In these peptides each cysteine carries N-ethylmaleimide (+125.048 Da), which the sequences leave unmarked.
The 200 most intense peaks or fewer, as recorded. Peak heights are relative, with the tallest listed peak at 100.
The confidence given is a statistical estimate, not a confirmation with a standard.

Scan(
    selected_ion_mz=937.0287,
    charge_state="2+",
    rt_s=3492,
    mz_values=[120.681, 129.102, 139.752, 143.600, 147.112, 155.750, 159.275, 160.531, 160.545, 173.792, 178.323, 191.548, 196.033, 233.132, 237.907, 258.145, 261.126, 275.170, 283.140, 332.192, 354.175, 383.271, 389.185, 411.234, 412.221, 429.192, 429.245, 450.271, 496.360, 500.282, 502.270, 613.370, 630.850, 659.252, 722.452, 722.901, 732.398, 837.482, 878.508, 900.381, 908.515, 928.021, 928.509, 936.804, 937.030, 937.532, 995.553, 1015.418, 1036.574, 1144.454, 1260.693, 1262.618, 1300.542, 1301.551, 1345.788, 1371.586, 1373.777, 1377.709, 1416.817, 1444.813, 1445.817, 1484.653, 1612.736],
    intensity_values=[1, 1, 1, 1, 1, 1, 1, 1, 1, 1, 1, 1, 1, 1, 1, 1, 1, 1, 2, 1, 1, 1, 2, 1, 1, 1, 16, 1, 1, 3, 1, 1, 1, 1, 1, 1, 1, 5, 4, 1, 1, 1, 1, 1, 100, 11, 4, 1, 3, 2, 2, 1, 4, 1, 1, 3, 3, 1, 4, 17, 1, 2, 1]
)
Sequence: IIRLPEDASPPALAPGQK
Est. probability: 99%
Molecular formula: C84H141N23O25
Calculated mass: 1872.0469 Da
Error: -2.2 ppm
Measured neutral mass: 1872.043 Da
Order not fixed by the main ion series: I1-R3, P5-E6, P10-A12
Annotation:
147.112 → y1
275.170 → y2
332.192 → y3
429.245 → y4
500.282 → y5
613.370 → y6
878.508 → y9
1036.574 → y11
1377.709 → y14
383.271 → b3
496.360 → b4
722.452 → b6
837.482 → b7
908.515 → b8
995.553 → b9
1260.693 → b12
630.850 → b12++
1373.777 → b13
1444.813 → b14
722.901 → b14++
129.102 → y1-H2O
258.145 → y2-NH3
411.234 → y4-H2O
412.221 → y4-NH3
1345.788 → a13
1416.817 → a14
928.021 → p-H2O++
928.509 → p-NH3++
937.030 → p++
283.140 → internal PGQ
354.175 → internal APGQ
450.271 → internal PPALA
937.532 → p++ 13C
1445.817 → b14 13C

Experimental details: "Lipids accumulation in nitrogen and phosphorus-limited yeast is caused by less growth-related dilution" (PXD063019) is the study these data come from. Species in the dataset: Yarrowia lipolytica and Rhodotorula toruloides. The protein sample was treated with trypsin for digestion. Note that fragmentation was by HCD.